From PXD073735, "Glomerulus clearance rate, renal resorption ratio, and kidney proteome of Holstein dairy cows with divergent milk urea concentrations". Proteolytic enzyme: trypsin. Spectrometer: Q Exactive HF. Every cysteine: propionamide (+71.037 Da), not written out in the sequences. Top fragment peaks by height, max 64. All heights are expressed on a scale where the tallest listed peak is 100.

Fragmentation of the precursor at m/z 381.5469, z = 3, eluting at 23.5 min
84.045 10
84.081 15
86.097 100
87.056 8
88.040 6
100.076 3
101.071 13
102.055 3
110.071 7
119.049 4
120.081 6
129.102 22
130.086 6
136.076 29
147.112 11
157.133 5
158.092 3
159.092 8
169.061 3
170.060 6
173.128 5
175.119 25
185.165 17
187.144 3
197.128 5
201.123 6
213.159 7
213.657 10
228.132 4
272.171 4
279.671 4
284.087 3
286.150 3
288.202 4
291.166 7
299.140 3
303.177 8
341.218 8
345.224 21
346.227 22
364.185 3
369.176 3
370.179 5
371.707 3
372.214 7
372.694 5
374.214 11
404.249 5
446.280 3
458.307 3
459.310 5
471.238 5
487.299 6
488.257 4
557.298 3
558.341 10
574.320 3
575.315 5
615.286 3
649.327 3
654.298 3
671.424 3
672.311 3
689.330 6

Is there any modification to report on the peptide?
No.

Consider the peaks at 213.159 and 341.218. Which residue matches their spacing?
gap=128.059; residue=glutamine (Q); residue mass=128.059

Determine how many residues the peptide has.
Peptide length = 11 residues.

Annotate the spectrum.
ion	m/z
y1 +R	175.119
y2 +Q	303.177
y3 +A	374.214
y4 +N	488.257
y7 +GGS	689.330
b2 +LV	213.159
b3 +Q	341.218
y1-NH3	158.092
y2-NH3	286.150
y6-NH3	615.286
y7-NH3	672.311
a2	185.165
internal IGG	228.132
Imm-Q-NH3	84.045
Imm-L/I	86.097
Imm-N	87.056
Imm-Q	101.071

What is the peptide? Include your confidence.
LVQIGGSNAQR
Estimated confidence: near certain

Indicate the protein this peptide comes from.
Tetratricopeptide repeat protein 38 (FLJ20699, Q0V7L6), residues 405 to 415; the same sequence is also encoded elsewhere (other genes: 1).

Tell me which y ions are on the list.
y1, y2, y3, y4 and y7.